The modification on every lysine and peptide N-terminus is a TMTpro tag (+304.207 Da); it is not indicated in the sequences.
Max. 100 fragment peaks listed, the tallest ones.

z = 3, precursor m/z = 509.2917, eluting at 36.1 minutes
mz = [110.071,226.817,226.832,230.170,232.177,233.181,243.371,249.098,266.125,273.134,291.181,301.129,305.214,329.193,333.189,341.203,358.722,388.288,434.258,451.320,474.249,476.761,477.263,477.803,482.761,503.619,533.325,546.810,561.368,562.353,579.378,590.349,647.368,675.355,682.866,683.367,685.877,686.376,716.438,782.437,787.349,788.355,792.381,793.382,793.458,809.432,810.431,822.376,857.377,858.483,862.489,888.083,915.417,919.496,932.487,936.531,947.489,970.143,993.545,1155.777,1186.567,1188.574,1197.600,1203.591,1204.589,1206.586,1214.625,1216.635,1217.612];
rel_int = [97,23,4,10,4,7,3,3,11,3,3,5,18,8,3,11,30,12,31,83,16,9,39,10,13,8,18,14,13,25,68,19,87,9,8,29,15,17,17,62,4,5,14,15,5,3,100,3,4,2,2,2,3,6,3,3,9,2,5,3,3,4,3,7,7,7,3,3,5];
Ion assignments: y1 (451.320) | y2 (579.378) | y3 (716.438) | y3(2+) (358.722) | y6 (993.545) | y7(2+) (546.810) | b1 (434.258) | b2 (533.325) | b3 (590.349) | b4 (647.368) | b5 (810.431) | b6 (947.489) | b6(2+) (474.249) | y2-H2O (561.368) | y5-NH3 (919.496) | a3 (562.353) | a5 (782.437) | prec-NH3(3+) (503.619) | internal HQ (266.125) | internal YH-CO (273.134) | internal YH (301.129) | immonium H (110.071) | whole tag (305.214)
Rank 1: EVGGYHQK
Probability: 99%
Mods: only the fixed ones | Molecular formula: C56[13C]14H110N14[15N]4O19 | Theoretical neutral mass: 1524.8546 Da | Error: -0.9 ppm | Backbone bonds with an ion: 7 of 7 | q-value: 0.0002 | From protein: PilZ domain-containing protein (Bd0378, Q6MQT2) | Protein positions: 123-130 | Organism: Bdellovibrio bacteriovorus

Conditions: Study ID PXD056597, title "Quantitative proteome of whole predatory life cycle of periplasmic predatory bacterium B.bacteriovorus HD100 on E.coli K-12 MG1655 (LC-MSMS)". The sample was sourced from Bdellovibrio bacteriovorus HD100. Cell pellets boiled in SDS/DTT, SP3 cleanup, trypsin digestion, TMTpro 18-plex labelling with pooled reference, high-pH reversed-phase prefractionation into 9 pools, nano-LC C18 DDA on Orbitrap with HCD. The sample: strain: HD100 and K-12 MG1655; material: cell pellet; genotype: wild type; medium: Ca/HEPES buffer. The proteins had been digested by trypsin. Tandem mass spectra were obtained on Orbitrap Fusion Lumos.